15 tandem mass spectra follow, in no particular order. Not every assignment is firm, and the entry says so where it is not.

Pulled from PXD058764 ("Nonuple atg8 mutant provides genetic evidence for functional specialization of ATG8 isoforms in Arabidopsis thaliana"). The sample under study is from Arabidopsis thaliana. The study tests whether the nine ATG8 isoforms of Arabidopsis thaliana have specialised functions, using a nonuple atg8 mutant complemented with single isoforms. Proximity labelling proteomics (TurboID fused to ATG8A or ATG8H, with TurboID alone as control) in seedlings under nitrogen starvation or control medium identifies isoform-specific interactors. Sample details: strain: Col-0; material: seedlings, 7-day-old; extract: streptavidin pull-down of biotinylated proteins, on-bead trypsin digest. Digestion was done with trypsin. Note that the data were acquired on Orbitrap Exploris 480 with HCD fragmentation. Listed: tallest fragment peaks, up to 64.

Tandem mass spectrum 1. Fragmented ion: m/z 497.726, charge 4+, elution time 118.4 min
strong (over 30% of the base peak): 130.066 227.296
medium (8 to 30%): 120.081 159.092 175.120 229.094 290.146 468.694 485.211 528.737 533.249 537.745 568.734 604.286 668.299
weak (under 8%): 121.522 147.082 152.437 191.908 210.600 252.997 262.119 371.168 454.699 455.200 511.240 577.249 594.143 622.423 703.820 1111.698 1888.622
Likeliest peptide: no peptide assigned

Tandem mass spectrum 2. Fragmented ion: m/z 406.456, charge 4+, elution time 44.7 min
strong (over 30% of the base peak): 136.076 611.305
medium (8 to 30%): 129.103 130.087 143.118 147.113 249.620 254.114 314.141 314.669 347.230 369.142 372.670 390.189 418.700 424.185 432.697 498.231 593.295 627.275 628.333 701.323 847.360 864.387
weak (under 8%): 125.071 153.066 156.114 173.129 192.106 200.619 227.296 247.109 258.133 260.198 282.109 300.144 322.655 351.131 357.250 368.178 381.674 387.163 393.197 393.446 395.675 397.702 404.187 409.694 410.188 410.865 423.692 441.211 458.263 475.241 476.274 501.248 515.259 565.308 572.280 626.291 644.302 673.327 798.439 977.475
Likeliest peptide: not identified

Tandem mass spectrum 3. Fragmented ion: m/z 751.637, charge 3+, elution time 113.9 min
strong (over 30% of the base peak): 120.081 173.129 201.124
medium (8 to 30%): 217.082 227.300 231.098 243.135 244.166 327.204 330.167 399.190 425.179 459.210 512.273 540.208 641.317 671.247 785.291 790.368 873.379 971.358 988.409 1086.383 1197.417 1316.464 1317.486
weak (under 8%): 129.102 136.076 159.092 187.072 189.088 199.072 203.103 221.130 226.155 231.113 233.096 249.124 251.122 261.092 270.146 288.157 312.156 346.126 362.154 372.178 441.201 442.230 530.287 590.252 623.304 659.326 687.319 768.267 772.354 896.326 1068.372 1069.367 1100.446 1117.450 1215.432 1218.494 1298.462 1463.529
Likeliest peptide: none found

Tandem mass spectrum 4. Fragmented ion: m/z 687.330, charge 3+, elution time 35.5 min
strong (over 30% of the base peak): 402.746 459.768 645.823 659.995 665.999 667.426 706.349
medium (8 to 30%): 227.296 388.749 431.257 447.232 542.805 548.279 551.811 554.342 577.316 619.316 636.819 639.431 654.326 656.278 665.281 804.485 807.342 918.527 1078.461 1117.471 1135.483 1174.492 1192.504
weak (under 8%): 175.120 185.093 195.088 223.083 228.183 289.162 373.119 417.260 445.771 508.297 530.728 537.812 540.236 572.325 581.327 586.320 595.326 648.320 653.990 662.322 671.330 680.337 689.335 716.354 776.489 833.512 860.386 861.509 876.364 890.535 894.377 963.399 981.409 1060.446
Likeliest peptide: no reliable match

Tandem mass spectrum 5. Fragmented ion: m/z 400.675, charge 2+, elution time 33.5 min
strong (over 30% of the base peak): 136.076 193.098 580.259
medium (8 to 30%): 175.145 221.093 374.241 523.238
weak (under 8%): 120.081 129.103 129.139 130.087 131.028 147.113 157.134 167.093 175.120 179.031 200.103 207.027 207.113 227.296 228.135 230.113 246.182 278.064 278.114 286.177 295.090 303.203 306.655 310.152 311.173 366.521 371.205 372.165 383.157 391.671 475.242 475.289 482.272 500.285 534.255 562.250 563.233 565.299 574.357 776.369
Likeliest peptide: GYC(mmts)GLNK - 40% / GYGC(mmts)LNK - 10%
Identified fragments for the first candidate:
- y(1)-H2O, 129.10
- y(1)-NH3, 130.09
- Y immonium, 136.08
- y(1), 147.11
- int. C(mmts)G-CO, 179.03
- a(2), 193.10
- int. C(mmts)G, 207.03
- b(2), 221.09
- int. LN, 228.14
- y(6)²⁺, 372.17
- y(3), 374.24
- prec-H2O²⁺, 391.67
- y(5)-NH3, 563.23
- y(5), 580.26

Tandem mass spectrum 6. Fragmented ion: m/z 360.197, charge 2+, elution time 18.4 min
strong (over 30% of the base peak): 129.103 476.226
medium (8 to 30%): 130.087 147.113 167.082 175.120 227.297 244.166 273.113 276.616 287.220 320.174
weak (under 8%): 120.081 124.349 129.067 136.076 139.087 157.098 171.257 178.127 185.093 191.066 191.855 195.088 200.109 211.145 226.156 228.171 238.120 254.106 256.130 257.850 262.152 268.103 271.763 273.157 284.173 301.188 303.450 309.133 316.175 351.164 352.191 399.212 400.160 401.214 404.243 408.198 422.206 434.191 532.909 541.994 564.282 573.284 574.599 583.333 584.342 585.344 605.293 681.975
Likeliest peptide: no confident match

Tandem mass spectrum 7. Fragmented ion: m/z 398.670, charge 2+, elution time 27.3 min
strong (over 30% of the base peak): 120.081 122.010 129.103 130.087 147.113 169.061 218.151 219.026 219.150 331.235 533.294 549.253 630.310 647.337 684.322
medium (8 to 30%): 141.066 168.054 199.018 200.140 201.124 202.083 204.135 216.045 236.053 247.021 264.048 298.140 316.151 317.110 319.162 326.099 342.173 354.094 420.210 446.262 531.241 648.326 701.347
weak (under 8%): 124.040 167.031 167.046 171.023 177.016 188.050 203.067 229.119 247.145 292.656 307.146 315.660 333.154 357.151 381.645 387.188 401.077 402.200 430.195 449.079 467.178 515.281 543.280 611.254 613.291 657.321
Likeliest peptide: NC(mmts)DSIAK - 50%
Identified fragments:
- y(1)-H2O, 129.10
- y(1)-NH3, 130.09
- y(1), 147.11
- y(2)-H2O, 200.14
- y(2)-NH3, 201.12
- y(2), 218.15
- a(2), 236.05
- b(2)-NH3, 247.02
- b(2), 264.05
- int. DSI-H2O, 298.14
- int. DSI, 316.15
- y(3), 331.24
- int. DSIA, 387.19
- b(4)-NH3, 449.08
- y(5)-H2O, 515.28
- y(5), 533.29

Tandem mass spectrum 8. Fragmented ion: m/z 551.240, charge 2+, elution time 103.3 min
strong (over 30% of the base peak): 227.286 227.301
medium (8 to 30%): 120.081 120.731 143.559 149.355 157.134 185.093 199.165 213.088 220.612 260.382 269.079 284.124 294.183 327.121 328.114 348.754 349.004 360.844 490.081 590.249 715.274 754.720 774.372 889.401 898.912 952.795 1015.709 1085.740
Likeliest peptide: unknown

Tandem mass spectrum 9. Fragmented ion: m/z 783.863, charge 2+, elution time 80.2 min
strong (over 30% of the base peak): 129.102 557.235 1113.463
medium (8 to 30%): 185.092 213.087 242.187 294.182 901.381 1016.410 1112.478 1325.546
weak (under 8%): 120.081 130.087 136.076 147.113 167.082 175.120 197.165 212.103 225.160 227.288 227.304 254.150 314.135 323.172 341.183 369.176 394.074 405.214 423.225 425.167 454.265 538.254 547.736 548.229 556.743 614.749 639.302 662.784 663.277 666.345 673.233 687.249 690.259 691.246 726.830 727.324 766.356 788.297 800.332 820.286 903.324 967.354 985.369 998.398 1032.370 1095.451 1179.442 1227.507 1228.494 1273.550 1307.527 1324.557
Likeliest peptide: no reliable match

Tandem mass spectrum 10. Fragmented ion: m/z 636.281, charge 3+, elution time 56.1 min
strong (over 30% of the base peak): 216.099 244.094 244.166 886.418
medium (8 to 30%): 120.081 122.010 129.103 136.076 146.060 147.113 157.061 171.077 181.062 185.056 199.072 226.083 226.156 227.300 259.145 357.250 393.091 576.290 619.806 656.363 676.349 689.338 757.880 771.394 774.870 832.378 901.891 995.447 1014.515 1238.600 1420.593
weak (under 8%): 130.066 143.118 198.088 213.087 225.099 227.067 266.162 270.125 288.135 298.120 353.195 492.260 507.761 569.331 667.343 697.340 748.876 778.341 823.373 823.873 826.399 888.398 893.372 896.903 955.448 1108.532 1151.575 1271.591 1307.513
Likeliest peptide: unassigned

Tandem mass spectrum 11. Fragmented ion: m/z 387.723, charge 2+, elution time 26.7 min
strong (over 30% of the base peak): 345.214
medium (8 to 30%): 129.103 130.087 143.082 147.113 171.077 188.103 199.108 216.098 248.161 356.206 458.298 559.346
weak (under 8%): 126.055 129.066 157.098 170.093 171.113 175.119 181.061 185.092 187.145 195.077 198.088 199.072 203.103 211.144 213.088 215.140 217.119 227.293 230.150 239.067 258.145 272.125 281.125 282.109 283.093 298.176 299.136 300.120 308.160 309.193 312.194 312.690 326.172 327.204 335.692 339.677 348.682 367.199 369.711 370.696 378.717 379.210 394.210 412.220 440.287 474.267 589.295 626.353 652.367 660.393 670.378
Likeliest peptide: NTTIPTK - 98%
Modifications: none; Molecular formula: C33H59N9O12; Matched intensity: 68%
Identified fragments:
- y(1)-H2O, 129.10
- y(1)-NH3, 130.09
- y(1), 147.11
- int. PT-CO, 171.11
- int. TT-H2O, 185.09
- int. TI-CO, 187.15
- a(2), 188.10
- b(2)-H2O, 198.09
- b(2)-NH3, 199.07
- int. PT, 199.11
- int. TT, 203.10
- int. IP, 211.14
- int. TI, 215.14
- b(2), 216.10
- y(2)-H2O, 230.15
- y(2), 248.16
- b(3)-H2O, 299.14
- b(3)-NH3, 300.12
- int. TIP, 312.19
- y(3)-H2O, 327.20
- y(3), 345.21
- prec-H2O²⁺, 378.72
- prec-NH3²⁺, 379.21
- b(4)-H2O, 412.22
- y(4)-H2O, 440.29
- y(4), 458.30
- y(5), 559.35
- y(6), 660.39

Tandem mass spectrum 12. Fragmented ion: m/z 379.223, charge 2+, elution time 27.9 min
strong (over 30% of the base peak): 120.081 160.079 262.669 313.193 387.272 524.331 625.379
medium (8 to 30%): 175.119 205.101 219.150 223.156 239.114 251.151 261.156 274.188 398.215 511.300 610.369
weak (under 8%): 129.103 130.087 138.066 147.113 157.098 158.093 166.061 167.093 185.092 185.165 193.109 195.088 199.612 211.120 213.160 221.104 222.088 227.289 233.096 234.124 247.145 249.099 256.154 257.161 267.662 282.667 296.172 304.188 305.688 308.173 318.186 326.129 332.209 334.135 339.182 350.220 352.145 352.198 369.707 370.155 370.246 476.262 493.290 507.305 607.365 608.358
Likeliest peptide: FVLHGGK - 70%
Identified fragments:
- F immonium, 120.08
- y(1)-H2O, 129.10
- y(1)-NH3, 130.09
- y(1), 147.11
- y(4)²⁺, 199.61
- a(2), 219.15
- b(2), 247.15
- y(5)²⁺, 256.15
- y(3), 261.16
- y(6)²⁺, 305.69
- int. LHG, 308.17
- int. VLH, 350.22
- y(4), 398.22
- y(5), 511.30
- y(6), 610.37

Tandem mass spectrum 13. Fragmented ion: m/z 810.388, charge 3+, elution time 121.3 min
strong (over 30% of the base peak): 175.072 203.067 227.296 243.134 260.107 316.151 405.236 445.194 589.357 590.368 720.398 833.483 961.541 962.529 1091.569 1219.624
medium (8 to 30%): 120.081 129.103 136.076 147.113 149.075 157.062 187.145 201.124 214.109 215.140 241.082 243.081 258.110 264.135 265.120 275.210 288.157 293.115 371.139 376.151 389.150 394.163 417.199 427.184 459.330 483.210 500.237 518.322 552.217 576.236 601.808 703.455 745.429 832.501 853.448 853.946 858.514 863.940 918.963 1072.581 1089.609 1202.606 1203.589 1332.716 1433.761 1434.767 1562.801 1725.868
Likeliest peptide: not identified

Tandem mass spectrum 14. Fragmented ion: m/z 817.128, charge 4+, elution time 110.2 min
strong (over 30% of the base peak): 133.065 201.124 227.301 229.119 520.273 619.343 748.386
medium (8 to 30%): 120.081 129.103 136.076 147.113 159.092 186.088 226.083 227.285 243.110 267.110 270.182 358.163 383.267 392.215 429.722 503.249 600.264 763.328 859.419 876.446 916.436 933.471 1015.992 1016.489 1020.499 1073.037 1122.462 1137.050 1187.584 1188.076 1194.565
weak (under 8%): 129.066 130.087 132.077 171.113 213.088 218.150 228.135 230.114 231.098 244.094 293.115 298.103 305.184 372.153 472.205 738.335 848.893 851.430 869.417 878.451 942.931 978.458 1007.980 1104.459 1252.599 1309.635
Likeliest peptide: no peptide assigned

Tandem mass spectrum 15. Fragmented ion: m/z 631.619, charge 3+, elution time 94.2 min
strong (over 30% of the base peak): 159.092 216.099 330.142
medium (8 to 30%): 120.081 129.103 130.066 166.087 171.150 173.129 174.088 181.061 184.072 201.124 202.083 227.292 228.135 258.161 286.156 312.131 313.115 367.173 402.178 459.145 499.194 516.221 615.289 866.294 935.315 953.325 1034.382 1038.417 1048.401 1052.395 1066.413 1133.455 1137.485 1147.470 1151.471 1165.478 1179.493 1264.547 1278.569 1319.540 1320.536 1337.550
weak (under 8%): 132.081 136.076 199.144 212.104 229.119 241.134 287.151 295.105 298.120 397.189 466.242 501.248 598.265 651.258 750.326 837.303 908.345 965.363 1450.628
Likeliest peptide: no peptide assigned